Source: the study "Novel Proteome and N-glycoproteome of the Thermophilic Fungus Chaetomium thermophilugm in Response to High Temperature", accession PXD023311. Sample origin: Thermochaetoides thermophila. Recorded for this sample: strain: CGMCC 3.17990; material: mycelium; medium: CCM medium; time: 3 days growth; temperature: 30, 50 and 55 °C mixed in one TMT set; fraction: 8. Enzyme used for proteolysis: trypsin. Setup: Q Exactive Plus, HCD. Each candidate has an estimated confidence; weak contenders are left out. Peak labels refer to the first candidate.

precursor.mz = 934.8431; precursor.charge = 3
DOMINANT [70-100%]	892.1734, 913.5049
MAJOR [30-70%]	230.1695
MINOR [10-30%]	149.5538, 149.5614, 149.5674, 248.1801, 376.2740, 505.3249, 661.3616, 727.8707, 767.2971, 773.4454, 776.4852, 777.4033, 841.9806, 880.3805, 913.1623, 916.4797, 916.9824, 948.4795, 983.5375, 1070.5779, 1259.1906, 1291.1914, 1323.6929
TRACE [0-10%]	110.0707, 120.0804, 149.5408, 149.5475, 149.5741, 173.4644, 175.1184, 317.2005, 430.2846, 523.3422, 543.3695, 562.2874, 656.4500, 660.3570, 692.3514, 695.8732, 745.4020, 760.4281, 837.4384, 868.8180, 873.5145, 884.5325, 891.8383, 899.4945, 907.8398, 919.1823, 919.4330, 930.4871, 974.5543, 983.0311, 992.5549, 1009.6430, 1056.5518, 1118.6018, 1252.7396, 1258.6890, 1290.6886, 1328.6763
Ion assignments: 376.2740 y1 +K(+229.16), 523.3422 y2 +F, 1009.6430 y4 +K(+229.16)E, 505.3249 y4++, 1252.7396 y6 +QD, 841.9806 y10++, 899.4945 y11++ +D, 983.5375 y13++ +PA, 317.2005 b1 +(+229.16)-S, 430.2846 b2 +L, 837.4384 b5 +M(+15.99)M(+15.99)L, 660.3570 b4-CH4SO, 773.4454 b5-CH4SO, 916.4797 b6-H2O, 1056.5518 b8-CH4SO, 913.5049 parent-CH4SO+++, 120.0804 imm(F), 230.1695 tag ion
Possible identities:
1. (+229.16)-SLM(+15.99)M(+15.99)LPADMSLVQDK(+229.16)EFK(+229.16), probability 0.90
PTMs: a TMT 6/10/11-plex tag on the N-terminus, oxidation on M3, oxidation on M4, a TMT 6/10/11-plex tag on K15 and a TMT 6/10/11-plex tag on K18
Molecular formula: C115[13C]12H211N24[15N]3O36S3
From protein: Peroxidase (CTHT_0054130, G0SBM7)
Precursor neutral mass: 2801.507 Da